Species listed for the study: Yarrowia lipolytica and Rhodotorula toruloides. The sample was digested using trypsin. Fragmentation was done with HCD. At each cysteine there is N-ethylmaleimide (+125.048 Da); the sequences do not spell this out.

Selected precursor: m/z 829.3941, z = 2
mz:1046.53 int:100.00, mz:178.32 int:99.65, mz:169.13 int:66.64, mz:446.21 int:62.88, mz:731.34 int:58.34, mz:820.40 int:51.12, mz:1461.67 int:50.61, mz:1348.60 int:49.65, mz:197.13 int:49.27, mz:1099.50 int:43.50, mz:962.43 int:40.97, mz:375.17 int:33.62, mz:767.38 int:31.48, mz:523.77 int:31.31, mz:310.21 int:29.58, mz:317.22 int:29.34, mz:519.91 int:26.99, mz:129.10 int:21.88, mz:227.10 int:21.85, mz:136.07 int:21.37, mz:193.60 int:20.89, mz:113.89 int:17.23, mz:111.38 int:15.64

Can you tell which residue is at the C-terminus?
Lysine, symbol K.

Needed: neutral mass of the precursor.
By the relation M = (m/z − 1.00728) × 2, M is 1656.774 Da.

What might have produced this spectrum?
PVLDCHTAHIACK (99%)

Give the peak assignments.
129.10 → y1-H2O
169.13 → a2
197.13 → b2
310.21 → b3
375.17 → y2
446.21 → y3
731.34 → y11 2+
767.38 → y6
820.40 → precursor-H2O 2+
962.43 → b8
1099.50 → b9
1348.60 → y10
1461.67 → y11